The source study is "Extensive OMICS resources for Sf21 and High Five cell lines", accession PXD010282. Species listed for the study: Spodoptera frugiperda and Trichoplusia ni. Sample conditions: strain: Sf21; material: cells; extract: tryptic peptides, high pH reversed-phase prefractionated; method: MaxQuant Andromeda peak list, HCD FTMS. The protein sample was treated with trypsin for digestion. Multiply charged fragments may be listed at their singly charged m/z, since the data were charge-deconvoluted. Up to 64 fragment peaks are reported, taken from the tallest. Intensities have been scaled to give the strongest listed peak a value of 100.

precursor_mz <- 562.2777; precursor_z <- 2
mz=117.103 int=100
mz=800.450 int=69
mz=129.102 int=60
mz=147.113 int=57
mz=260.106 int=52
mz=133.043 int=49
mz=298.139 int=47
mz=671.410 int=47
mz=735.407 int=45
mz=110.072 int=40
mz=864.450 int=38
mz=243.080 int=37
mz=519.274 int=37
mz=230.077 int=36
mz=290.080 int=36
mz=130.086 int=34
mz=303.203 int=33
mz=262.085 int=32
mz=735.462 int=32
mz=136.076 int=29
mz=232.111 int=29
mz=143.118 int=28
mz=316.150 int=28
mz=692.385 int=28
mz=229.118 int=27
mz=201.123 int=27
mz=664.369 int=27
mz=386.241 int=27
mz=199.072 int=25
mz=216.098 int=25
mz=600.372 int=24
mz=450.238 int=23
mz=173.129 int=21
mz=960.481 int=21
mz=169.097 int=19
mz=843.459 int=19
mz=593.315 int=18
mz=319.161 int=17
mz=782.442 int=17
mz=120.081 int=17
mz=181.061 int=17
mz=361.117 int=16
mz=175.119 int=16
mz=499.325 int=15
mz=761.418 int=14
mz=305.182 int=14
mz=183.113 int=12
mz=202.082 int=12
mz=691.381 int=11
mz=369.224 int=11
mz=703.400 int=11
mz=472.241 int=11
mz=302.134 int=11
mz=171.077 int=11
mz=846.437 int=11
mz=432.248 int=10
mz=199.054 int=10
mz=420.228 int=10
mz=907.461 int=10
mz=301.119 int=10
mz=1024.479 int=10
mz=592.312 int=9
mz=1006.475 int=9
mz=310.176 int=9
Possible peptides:
1. VC(cam)EATLM(ox)GVK, probability 99%
Modified residues: carbamidomethylation on C2 and oxidation on M7; Calculated monoisotopic mass: 1122.5413 Da; Precursor error: -0.4 ppm
Interpreted peaks: 129.102 (y1-H2O); 130.086 (y1-NH3); 133.043 (imm(C(cam))); 147.113 (y1); 232.111 (a2); 260.106 (b2); 302.134 (internal EAT); 303.203 (y3); 361.117 (internal C(cam)EA); 386.241 (y4-CH4SO); 450.238 (y4); 499.325 (y5-CH4SO); 600.372 (y6-CH4SO); 664.369 (y6); 671.410 (y7-CH4SO); 735.407 (y7); 800.450 (y8-CH4SO); 846.437 (y8-H2O); 864.450 (y8); 960.481 (y9-CH4SO); 1006.475 (y9-H2O); 1024.479 (y9)